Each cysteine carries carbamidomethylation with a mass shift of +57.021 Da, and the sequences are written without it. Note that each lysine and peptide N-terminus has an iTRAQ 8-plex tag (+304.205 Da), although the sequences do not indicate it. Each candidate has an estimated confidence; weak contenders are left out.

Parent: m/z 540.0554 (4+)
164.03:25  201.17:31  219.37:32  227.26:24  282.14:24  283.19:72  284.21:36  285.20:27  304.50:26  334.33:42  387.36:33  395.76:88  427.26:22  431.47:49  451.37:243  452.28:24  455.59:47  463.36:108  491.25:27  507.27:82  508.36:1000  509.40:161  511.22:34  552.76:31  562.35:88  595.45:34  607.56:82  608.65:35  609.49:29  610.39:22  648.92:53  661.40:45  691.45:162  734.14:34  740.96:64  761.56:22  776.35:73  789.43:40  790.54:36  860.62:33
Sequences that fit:
#1 SAVEVAQDIFDAVGK 0.99
Modified residues: only the fixed ones
Theoretical neutral mass: 2156.1939 Da
Error: -0.6 ppm
Matched intensity: 66%
Bond coverage: 8 of 14
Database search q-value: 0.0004
From protein: Dehydrogenase/reductase SDR family member 7B (Dhrs7b, Q5RJY4)
Residues: 268-282
Neutral mass: 2156.192 Da
Stretches of unproven order: S1-A2, Q7-A12
Matched peaks: 508.36 is y2, 451.37 is y1, 691.45 is b4, 509.40 is y2 M+1, 463.36 is b2, 562.35 is b3, 395.76 is b5²⁺, 607.56 is y3, 648.92 is y9²⁺, 608.65 is y3 M+1, 734.14 is y11²⁺, 452.28 is y1 M+1

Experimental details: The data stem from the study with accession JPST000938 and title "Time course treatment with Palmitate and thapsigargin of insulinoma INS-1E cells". organism=Rattus rattus. The digest was prepared with trypsin. Which instrument and fragmentation? LTQ Orbitrap Velos and CID. MS2 resolution: low (0.5 m/z tolerance).